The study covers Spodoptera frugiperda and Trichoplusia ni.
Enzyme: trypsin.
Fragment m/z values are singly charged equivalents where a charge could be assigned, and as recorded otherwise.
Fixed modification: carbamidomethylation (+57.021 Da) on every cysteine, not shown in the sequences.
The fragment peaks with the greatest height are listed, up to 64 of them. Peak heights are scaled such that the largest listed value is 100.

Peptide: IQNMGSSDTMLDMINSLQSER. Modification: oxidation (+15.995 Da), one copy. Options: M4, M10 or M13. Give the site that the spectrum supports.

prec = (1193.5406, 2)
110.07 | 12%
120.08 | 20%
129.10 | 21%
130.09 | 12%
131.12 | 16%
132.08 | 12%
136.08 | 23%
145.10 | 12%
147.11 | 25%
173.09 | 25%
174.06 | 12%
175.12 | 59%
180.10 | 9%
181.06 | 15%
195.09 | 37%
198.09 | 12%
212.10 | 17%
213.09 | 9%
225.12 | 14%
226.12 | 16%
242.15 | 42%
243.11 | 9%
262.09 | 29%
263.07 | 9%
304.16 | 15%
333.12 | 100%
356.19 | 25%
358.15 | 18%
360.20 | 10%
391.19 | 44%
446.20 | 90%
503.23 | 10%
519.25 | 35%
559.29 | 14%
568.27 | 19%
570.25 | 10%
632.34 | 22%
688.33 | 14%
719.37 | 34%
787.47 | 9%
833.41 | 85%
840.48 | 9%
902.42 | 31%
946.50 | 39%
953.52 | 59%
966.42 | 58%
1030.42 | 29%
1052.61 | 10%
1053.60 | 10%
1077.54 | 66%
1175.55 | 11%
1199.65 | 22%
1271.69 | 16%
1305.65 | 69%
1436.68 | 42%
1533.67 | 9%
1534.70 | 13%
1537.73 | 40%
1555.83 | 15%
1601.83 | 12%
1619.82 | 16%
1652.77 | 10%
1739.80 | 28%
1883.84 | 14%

Modification site M4, peptide IQNM(+15.99)GSSDTMLDMINSLQSER. M4 fits y12 at 1436.68, y13 at 1537.73 and y15 at 1739.80; the alternative, M10, fails to. ion(s): y9 at 1077.54, y11 at 1305.65 and y12 at 1436.68 | fits: M4 | does not fit: M13.

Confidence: confident, 99%
Explained peaks: 175.12 y1, 304.16 y2, 391.19 y3, 519.25 y4, 632.34 y5, 719.37 y6, 833.41 y7, 946.50 y8, 1077.54 y9, 1305.65 y11, 1436.68 y12, 1537.73 y13, 1652.77 y14, 1739.80 y15, 1883.84 y17, 242.15 b2, 356.19 b3, 503.23 b4, 225.12 b2-NH3, 243.11 internal QN, 262.09 internal NM(+15.99)